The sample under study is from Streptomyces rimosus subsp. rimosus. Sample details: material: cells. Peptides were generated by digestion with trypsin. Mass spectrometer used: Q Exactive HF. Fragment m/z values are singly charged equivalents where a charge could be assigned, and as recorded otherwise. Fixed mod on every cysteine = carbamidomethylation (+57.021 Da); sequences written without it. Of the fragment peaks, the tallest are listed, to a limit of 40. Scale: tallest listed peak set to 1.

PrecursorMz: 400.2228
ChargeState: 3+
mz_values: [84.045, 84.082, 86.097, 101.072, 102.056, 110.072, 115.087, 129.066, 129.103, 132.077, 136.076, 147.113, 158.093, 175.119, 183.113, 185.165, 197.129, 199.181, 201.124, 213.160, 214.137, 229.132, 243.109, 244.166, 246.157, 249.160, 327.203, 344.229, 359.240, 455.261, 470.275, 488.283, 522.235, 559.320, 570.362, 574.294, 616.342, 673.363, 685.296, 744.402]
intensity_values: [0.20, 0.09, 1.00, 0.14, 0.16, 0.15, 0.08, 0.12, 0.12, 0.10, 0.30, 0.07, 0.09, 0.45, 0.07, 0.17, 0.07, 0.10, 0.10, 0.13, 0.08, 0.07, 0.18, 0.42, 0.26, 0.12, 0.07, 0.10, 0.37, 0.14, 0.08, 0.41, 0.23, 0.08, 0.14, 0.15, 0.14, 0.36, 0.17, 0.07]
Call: IVNQAGGAEIAR (confidence 99%)
PTMs: none | Mass error: -0.0 ppm | Explained intensity: 64% | Bonds covered: 10 of 11 | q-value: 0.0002 | Residues the ladder does not order: I1-V2
Assignments: 86.097: imm. L/I, 175.119: y1+, 488.283: y4+, 359.240: y3+, 673.363: y7+, 246.157: y2+, 84.045: imm. E-H2O, 243.109: int NQ, 185.165: a2+, 102.056: imm. E, 616.342: y6+, 455.261: b4+, 101.072: imm. Q, 213.160: b2+, 129.066: int AG, 158.093: y1-NH3+, 470.275: y4-H2O+, 559.320: y5+, 327.203: b3+, 744.402: y8+, 229.132: y2-NH3+